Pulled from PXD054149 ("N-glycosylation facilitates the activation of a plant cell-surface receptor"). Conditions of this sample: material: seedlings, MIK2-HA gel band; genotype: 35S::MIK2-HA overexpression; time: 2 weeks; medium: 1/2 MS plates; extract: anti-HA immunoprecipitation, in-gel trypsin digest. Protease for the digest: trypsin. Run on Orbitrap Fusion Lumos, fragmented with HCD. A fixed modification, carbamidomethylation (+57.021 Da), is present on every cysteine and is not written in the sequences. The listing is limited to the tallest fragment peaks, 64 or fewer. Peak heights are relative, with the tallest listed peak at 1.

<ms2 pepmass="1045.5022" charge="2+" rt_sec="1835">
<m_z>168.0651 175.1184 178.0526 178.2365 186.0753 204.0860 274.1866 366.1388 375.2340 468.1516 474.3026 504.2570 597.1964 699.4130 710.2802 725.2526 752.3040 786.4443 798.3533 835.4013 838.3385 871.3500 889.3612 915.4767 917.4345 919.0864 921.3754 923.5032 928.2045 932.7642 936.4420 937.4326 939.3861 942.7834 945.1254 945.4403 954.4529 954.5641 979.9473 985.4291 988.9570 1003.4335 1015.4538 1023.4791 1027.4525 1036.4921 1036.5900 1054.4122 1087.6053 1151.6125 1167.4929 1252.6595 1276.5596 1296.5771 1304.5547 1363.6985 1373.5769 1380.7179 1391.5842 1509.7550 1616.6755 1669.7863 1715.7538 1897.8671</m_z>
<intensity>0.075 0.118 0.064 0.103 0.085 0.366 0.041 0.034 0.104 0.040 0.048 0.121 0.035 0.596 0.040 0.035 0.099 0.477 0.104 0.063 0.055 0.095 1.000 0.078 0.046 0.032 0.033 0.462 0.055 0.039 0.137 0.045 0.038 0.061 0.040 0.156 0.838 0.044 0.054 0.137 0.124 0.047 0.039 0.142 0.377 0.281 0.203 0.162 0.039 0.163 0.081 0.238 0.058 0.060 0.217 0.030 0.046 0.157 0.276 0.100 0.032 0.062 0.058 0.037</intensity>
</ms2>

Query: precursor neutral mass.
First m/z − 1.00728, then × 2: 2088.990 Da.

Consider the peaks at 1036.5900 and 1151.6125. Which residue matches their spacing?
The residue mass of aspartate (D) is 115.0269, which matches the gap of 115.0225.

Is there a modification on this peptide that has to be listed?
No, there is none to report.

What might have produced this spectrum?
ISGYCEQTDIHSPQVTVR
Match probability: 99%

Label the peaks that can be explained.
* 175.1184 = y(1)
* 274.1866 = y(2)
* 375.2340 = y(3)
* 468.1516 = int(SGYC)
* 474.3026 = y(4)
* 699.4130 = y(6)
* 710.2802 = b(6)
* 786.4443 = y(7)
* 835.4013 = y(14)++
* 838.3385 = b(7)
* 921.3754 = b(8)-H2O
* 923.5032 = y(8)
* 936.4420 = y(16)-H2O++
* 939.3861 = b(8)
* 945.4403 = y(16)++
* 979.9473 = y(17)-H2O++
* 988.9570 = y(17)++
* 1036.4921 = parent-H2O++
* 1036.5900 = y(9)
* 1054.4122 = b(9)
* 1151.6125 = y(10)
* 1167.4929 = b(10)
* 1252.6595 = y(11)
* 1276.5596 = a(11)
* 1304.5547 = b(11)
* 1363.6985 = y(12)-NH3
* 1373.5769 = b(12)-H2O
* 1380.7179 = y(12)
* 1391.5842 = b(12)
* 1509.7550 = y(13)
* 1669.7863 = y(14)
* 1715.7538 = b(15)
* 1897.8671 = b(17)-H2O

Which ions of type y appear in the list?
y1, y2, y3, y4, y6, y7, y8, y9, y10, y11, y12, y13, y14, y16 and y17.

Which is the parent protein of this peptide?
ABC transporter G family member 35 (ABCG35, Q7PC86), residues 926 to 943 (other genes whose proteins hold it: 6).

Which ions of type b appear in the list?
b6, b7, b8, b9, b10, b11, b12 and b15.